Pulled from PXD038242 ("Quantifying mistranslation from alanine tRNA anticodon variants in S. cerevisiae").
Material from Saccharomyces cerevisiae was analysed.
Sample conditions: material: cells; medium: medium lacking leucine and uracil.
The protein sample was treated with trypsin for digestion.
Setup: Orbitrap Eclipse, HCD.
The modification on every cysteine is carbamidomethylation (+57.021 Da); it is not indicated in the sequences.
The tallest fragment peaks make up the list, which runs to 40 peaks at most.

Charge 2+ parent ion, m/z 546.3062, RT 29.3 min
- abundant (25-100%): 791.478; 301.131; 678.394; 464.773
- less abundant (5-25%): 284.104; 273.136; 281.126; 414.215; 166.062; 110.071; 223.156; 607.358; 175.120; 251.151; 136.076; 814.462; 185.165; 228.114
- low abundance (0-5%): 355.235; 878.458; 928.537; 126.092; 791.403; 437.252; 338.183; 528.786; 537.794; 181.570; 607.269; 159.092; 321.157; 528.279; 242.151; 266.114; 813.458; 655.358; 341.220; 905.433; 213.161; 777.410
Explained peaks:
  175.120 y1+ +R
  338.183 y2+ +Y
  437.252 y3+ +V
  607.358 y4+ +K[Acetyl]
  678.394 y5+ +A
  791.478 y6+ +I
  928.537 y7+ +H
  464.773 y7++
  301.131 b2+ +YH
  414.215 b3+ +I
  655.358 b5+ +AK[Acetyl]
  321.157 y2-NH3+
  273.136 a2+
  537.794 parent-NH3++
  223.156 int HI-CO
  242.151 int AK[Acetyl]
  251.151 int HI
  341.220 int AK[Acetyl]V
  355.235 int IAK[Acetyl]
  110.071 Imm-H
  126.092 Imm-K(ac)-NH3
  136.076 Imm-Y
Sequence: YHIAK[Acetyl]VYR [99%]
Modified residues: acetylation on K5 | Monoisotopic mass: 1090.5924 Da | Precursor error: +5.0 ppm | Intensity explained: 81% | Bonds covered: 7 of 7 | Protein: Histidine--tRNA ligase, mitochondrial (HTS1, P07263) | Taxon: Saccharomyces cerevisiae | Order taken from the database: none